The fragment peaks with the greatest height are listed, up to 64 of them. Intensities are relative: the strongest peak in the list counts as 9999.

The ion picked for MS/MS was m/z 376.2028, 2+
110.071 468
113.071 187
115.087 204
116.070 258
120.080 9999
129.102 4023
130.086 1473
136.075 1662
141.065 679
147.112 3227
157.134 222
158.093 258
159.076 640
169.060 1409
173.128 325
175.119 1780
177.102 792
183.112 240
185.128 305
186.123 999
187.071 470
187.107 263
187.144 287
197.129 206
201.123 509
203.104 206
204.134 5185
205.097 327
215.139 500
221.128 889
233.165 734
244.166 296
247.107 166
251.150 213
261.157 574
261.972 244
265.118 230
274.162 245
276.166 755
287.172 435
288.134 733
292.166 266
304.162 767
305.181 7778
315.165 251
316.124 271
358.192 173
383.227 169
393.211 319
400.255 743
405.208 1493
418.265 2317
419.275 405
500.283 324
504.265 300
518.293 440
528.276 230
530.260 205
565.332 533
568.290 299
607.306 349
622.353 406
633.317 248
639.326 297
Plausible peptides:
1. EGFLTGK, 0.99
Modifications: none
Chemical formula: C34H54N8O11
Calculated mass: 750.3912 Da
Precursor error: -0.2 ppm
Intensity explained: 72%
Bonds covered: 6 of 6
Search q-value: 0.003
Stretches of unproven order: none
Labelled peaks:
110.071 468 [unassigned]
113.071 187 [unassigned]
115.087 204 [unassigned]
116.070 258 [unassigned]
120.080 9999 [imm(F)]
129.102 4023 [y1-H2O]
130.086 1473 [y1-NH3]
136.075 1662 [unassigned]
141.065 679 [unassigned]
147.112 3227 [y1]
157.134 222 [unassigned]
158.093 258 [unassigned]
159.076 640 [a2]
169.060 1409 [b2-H2O]
173.128 325 [unassigned]
175.119 1780 [unassigned]
177.102 792 [GF-CO internal]
183.112 240 [unassigned]
185.128 305 [unassigned]
186.123 999 [y2-H2O]
187.071 470 [b2]
187.107 263 [y2-NH3]
187.144 287 [LT-CO internal]
197.129 206 [LT-H2O internal]
201.123 509 [y4-NH3^2+]
203.104 206 [unassigned]
204.134 5185 [y2]
205.097 327 [GF internal]
215.139 500 [LT internal]
221.128 889 [unassigned]
233.165 734 [FL-CO internal]
244.166 296 [unassigned]
247.107 166 [unassigned]
251.150 213 [unassigned]
261.157 574 [FL internal]
261.972 244 [unassigned]
265.118 230 [unassigned]
274.162 245 [y5-H2O^2+]
276.166 755 [unassigned]
287.172 435 [y3-H2O]
288.134 733 [unassigned]
292.166 266 [unassigned]
304.162 767 [unassigned]
305.181 7778 [y3]
315.165 251 [unassigned]
316.124 271 [unassigned]
358.192 173 [unassigned]
383.227 169 [unassigned]
393.211 319 [unassigned]
400.255 743 [y4-H2O]
405.208 1493 [unassigned]
418.265 2317 [y4]
419.275 405 [unassigned]
500.283 324 [unassigned]
504.265 300 [unassigned]
518.293 440 [unassigned]
528.276 230 [unassigned]
530.260 205 [b5-H2O]
565.332 533 [y5]
568.290 299 [unassigned]
607.306 349 [unassigned]
622.353 406 [y6]
633.317 248 [unassigned]
639.326 297 [unassigned]

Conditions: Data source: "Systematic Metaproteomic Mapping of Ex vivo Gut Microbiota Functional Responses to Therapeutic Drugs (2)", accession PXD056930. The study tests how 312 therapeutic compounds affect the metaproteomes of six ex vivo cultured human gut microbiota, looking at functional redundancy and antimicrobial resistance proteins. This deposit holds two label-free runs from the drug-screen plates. Recorded for this sample: organism: human gut metagenome; material: feces (ex vivo cultured gut microbiota). Digestion enzyme: trypsin. Data were collected with HCD fragmentation on Orbitrap Exploris 480.